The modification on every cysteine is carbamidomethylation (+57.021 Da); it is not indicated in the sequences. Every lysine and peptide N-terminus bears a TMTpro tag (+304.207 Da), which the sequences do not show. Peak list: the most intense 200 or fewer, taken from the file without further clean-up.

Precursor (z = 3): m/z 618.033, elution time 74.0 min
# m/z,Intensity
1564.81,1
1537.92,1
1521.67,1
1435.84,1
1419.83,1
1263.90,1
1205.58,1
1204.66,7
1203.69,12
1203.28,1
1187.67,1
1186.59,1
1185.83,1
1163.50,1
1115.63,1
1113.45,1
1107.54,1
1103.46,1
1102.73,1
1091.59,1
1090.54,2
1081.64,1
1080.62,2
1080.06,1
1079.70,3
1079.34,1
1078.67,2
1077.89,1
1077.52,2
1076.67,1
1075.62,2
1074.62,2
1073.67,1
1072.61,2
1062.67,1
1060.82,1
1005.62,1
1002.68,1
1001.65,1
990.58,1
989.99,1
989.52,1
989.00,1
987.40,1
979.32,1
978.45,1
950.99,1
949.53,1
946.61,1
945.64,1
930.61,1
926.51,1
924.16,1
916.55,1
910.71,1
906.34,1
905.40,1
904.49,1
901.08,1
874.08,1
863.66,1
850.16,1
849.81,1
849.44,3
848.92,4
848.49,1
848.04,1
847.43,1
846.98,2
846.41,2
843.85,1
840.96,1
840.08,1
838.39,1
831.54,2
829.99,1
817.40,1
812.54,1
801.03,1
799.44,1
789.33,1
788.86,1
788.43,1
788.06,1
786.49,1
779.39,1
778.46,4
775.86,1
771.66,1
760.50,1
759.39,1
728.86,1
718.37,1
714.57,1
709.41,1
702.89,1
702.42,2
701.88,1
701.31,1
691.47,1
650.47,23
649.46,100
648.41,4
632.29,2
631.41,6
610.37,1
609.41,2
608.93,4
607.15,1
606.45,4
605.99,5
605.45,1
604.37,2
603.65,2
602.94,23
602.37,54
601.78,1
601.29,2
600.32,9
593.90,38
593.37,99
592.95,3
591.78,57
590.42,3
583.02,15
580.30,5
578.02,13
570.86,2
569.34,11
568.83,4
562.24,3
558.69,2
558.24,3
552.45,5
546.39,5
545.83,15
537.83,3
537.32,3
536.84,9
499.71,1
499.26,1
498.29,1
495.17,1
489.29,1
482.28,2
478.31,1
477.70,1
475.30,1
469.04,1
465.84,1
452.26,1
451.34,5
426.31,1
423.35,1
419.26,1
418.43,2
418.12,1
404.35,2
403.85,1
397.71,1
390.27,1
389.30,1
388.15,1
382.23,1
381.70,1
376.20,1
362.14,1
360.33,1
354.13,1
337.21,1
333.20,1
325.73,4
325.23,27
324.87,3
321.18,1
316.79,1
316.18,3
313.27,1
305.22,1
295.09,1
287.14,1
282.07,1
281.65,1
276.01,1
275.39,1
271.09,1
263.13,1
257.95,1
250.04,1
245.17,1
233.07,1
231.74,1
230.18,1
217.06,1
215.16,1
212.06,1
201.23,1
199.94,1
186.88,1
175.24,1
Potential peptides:
  VWTSPNTLPTK [very high]
Chemical formula: C73[13C]14H140N16[15N]4O23
Explained intensity: 53%
Order not fixed by the main ion series: V1-W2, T3-S4, P5-T7
Labelled peaks:
325.23: y3^2
451.34: y1
452.26: y1 13C
536.84: b7-H2O^2
545.83: b7^2
552.45: y2
562.24: a2
590.42: b2
593.37: b8-H2O^2
602.37: b8^2
631.41: y3-H2O
632.29: y3-H2O 13C
649.46: y3
650.47: y3 13C
778.46: b4
779.39: b4 13C
1072.61: b7-H2O
1073.67: b7-H2O 13C
1074.62: y7
1075.62: y7 13C
1203.69: b8
1204.66: b8 13C

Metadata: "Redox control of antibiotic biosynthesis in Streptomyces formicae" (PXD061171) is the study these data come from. Source species: Streptomyces formicae. Sample details: material: whole-cell biomass; medium: SFM agar; time: 5 days growth. Digestion of the proteins employed trypsin. The peptide ions were fragmented by CID; the mass spectrometer was Orbitrap Eclipse. Fragment masses are of low resolution, good to about 0.5 m/z.